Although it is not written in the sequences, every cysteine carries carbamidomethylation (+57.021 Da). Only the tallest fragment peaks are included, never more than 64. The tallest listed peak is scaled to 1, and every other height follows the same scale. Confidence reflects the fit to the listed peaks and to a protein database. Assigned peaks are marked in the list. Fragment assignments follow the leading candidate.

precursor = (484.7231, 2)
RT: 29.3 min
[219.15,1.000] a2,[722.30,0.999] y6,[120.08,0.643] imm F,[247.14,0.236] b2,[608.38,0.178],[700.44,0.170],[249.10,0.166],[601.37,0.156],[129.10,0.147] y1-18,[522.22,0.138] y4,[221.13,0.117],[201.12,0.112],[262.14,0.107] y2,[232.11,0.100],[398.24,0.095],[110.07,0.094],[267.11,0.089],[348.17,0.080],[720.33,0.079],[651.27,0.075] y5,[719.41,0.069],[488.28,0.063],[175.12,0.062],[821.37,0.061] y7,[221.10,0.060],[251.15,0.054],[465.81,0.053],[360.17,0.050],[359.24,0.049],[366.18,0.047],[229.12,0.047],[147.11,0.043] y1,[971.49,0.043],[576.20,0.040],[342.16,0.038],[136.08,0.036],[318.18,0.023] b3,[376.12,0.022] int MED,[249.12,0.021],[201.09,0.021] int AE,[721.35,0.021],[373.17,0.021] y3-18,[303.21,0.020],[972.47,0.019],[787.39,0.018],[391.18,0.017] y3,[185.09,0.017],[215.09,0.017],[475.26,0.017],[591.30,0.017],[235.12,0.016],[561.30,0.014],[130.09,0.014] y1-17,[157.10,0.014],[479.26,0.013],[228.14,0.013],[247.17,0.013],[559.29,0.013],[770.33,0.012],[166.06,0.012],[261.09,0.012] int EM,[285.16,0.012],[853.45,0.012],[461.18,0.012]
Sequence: FVAEMEDK
Posterior probability: 0.99
PTMs: none | Chemical formula: C42H65N9O15S | Mass error: -0.5 ppm | Share of listed intensity explained: 59% | Bond coverage: 7 of 7 | Observed mass: 967.432 Da

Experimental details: Sample organism: Homo sapiens. The technique used to fragment the peptides was HCD.